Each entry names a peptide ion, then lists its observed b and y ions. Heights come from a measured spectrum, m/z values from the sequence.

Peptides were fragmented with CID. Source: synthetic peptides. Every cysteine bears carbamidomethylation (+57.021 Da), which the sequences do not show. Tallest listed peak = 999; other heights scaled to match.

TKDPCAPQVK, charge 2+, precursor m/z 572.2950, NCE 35
230.150 200 [b2+]
246.181 30 [y2+]
271.668 60 [y5++]
301.634 10 [b5++]
345.177 400 [b3+]
400.210 50 [y7++]
449.708 20 [b8++]
457.724 40 [y8++]
471.293 120 [y4+]
499.242 30 [b9++]
521.771 60 [y9++]
542.330 40 [y5+]
602.260 20 [b5+]
673.297 70 [b6+]
702.360 30 [y6+]
799.413 999 [y7+]
898.409 30 [b8+]
914.440 619 [y8+]
997.477 70 [b9+]

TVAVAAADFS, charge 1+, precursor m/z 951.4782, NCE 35
371.229 10 [b4+]
442.266 20 [b5+]
510.219 20 [y5+]
513.303 60 [b6+]
581.257 60 [y6+]
584.340 100 [b7+]
680.325 60 [y7+]
699.367 330 [b8+]
751.362 50 [y8+]
846.436 999 [b9+]

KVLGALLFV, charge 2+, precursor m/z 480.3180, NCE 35
228.171 30 [b2+]
265.155 819 [y2+]
341.255 130 [b3+]
348.244 30 [b7++]
378.239 100 [y3+]
398.276 30 [b4+]
421.779 270 [b8++]
469.313 579 [b5+]
491.323 290 [y4+]
562.360 20 [y5+]
582.397 160 [b6+]
619.381 110 [y6+]
695.481 999 [b7+]
732.465 90 [y7+]
842.550 330 [b8+]

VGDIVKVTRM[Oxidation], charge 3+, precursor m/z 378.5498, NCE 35
157.097 69 [b2+]
166.053 14 [y1+]
261.639 28 [y4++]
272.124 28 [b3+]
322.154 14 [y2+]
325.686 42 [y5++]
423.202 42 [y3+]
431.763 97 [y7++]
484.277 28 [b5+]
484.798 14 [b9++]
489.276 347 [y8++]
517.787 999 [y9++]
522.270 55 [y4+]

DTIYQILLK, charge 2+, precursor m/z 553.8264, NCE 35
217.082 100 [b2+]
260.197 180 [y2+]
330.166 100 [b3+]
373.281 90 [y3+]
389.247 30 [y6++]
445.789 280 [y7++]
486.365 140 [y4+]
493.229 90 [b4+]
496.313 50 [y8++]
614.424 220 [y5+]
621.288 50 [b5+]
734.372 90 [b6+]
777.487 999 [y6+]
847.456 260 [b7+]
890.571 370 [y7+]
960.540 170 [b8+]

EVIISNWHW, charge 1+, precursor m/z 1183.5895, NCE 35
342.202 80 [b3+]
455.286 20 [b4+]
528.235 120 [y3+]
542.318 10 [b5+]
642.278 110 [y4+]
656.361 40 [b6+]
729.310 430 [y5+]
842.441 480 [b7+]
955.478 200 [y7+]
979.500 999 [b8+]
1054.547 70 [y8+]

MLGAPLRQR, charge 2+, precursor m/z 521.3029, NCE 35
175.119 599 [y1+]
245.132 466 [b2+]
286.685 133 [y4++]
302.153 999 [b3+]
303.178 533 [y2+]
335.211 733 [y5++]
370.730 400 [y6++]
373.190 333 [b4+]
399.241 733 [y7++]
434.247 266 [b8++]
455.783 466 [y8++]
459.279 266 [y3+]
470.243 200 [b5+]
572.363 200 [y4+]
583.327 133 [b6+]
669.415 932 [y5+]
739.428 466 [b7+]
740.453 266 [y6+]
797.474 400 [y7+]
867.487 866 [b8+]
910.558 67 [y8+]

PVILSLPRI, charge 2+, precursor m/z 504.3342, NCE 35
197.128 500 [b2+]
310.213 519 [b3+]
385.256 340 [y3+]
406.274 30 [y7++]
423.297 370 [b4+]
438.787 100 [b8++]
498.340 230 [y4+]
510.329 30 [b5+]
585.372 969 [y5+]
623.413 70 [b6+]
698.456 719 [y6+]
811.540 999 [y7+]
910.608 40 [y8+]

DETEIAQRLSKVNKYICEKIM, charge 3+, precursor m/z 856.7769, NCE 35
680.311 200 [y5+]
685.867 300 [b12++]
742.889 200 [b13++]
793.395 300 [y6+]
813.441 400 [y13++]
888.468 200 [b15++]
945.010 200 [b16++]
956.458 300 [y7+]
991.040 300 [y16++]
1047.582 200 [y17++]
1056.532 100 [b9+]
1089.547 300 [b18++]
1143.564 200 [b10+]
1153.594 999 [b19++]
1162.627 100 [y19++]
1198.596 100 [y9+]
1271.659 100 [b11+]

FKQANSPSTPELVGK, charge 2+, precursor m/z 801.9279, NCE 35
276.171 110 [b2+]
303.203 80 [y3+]
387.201 10 [b7++]
404.229 110 [b3+]
416.287 90 [y4+]
464.261 10 [y9++]
475.266 90 [b4+]
529.767 20 [b10++]
545.329 20 [y5+]
589.309 100 [b5+]
642.382 539 [y6+]
650.830 10 [b12++]
664.346 30 [y13++]
676.341 210 [b6+]
700.364 30 [b13++]
728.875 130 [b14++]
743.430 90 [y7+]
773.394 20 [b7+]
830.462 60 [y8+]
860.426 30 [b8+]
927.515 999 [y9+]
961.474 220 [b9+]
1014.547 470 [y10+]
1128.589 340 [y11+]
1187.569 90 [b11+]
1199.627 370 [y12+]
1300.653 120 [b12+]
1327.685 230 [y13+]
1399.722 300 [b13+]
1456.743 40 [b14+]

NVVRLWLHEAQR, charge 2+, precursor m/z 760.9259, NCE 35
303.178 33 [y2+]
313.187 100 [b3+]
374.215 699 [y3+]
441.271 67 [b7++]
469.288 333 [b4+]
470.243 100 [y7++]
503.257 233 [y4+]
509.801 200 [b8++]
526.785 67 [y8++]
574.322 333 [b9++]
582.372 133 [b5+]
604.836 133 [y9++]
609.841 366 [b10++]
640.316 533 [y5+]
654.370 133 [y10++]
673.870 400 [b11++]
703.904 133 [y11++]
753.400 533 [y6+]
768.452 200 [b6+]
881.536 633 [b7+]
939.480 699 [y7+]
1018.594 533 [b8+]
1052.564 733 [y8+]
1147.637 999 [b9+]
1218.674 200 [b10+]
1346.733 533 [b11+]

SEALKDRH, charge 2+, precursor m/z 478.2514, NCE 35
156.077 80 [y1+]
217.082 220 [b2+]
278.154 60 [y4++]
288.119 440 [b3+]
312.178 340 [y2+]
334.696 100 [y5++]
370.214 999 [y6++]
401.203 260 [b4+]
427.205 440 [y3+]
434.735 100 [y7++]
555.300 500 [y4+]
644.325 220 [b6+]
668.384 200 [y5+]
739.421 180 [y6+]
800.426 200 [b7+]

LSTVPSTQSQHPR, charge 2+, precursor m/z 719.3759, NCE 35
272.172 70 [y2+]
302.171 10 [b3+]
401.239 30 [b4+]
409.231 40 [y3+]
470.733 10 [y8++]
519.260 400 [y9++]
537.289 20 [y4+]
568.794 100 [y10++]
619.318 60 [y11++]
624.321 70 [y5+]
662.834 40 [y12++]
752.380 40 [y6+]
853.427 40 [y7+]
940.460 50 [y8+]
1037.512 999 [y9+]
1136.581 10 [y10+]
1166.580 80 [b11+]